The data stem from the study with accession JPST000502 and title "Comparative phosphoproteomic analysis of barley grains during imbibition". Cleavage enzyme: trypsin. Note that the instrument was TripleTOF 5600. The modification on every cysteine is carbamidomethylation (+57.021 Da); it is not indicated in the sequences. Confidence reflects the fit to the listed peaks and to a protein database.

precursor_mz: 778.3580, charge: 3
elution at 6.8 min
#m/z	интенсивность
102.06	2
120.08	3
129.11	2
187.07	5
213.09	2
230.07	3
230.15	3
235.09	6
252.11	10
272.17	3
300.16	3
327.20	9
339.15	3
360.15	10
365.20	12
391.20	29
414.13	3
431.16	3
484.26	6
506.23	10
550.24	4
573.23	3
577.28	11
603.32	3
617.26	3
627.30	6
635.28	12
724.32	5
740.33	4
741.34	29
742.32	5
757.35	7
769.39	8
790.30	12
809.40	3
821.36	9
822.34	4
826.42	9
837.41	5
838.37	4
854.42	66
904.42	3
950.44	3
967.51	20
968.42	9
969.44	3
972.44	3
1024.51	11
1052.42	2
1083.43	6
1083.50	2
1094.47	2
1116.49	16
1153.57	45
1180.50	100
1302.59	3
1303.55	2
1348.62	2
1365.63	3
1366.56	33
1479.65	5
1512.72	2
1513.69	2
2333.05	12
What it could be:
1. NHLFDNILGEPDFWEDPM[Oxidation]K, 99%
Mods: oxidation on M18 | Molecular formula: C106H149N25O33S | Monoisotopic mass: 2332.0470 Da | Backbone bonds with an ion: 13 of 18 | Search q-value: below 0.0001 | Residues the ladder does not order: N1-H2, F4-N6, P17-K19
Annotated peaks: 391.20 = y3, 506.23 = y4, 635.28 = y5, 821.36 = y6, 968.42 = y7, 1083.43 = y8, 1180.50 = y9, 1366.56 = y11, 1479.65 = y12, 740.33 = y12^2, 252.11 = b2, 365.20 = b3, 741.34 = b6, 854.42 = b7, 967.51 = b8, 484.26 = b8^2, 1024.51 = b9, 1153.57 = b10, 577.28 = b10^2, 1365.63 = b12, 1512.72 = b13, 230.15 = y2-CH4SO, 617.26 = y5-H2O, 757.35 = y6-CH4SO, 904.42 = y7-CH4SO, 724.32 = b6-NH3, 837.41 = b7-NH3, 1348.62 = b12-NH3, 826.42 = a7, 2333.05 = parent, 213.09 = int. PD, 300.16 = int. LGE, 360.15 = int. PDF, 790.30 = int. PDFWED, 102.06 = E immonium, 120.08 = F immonium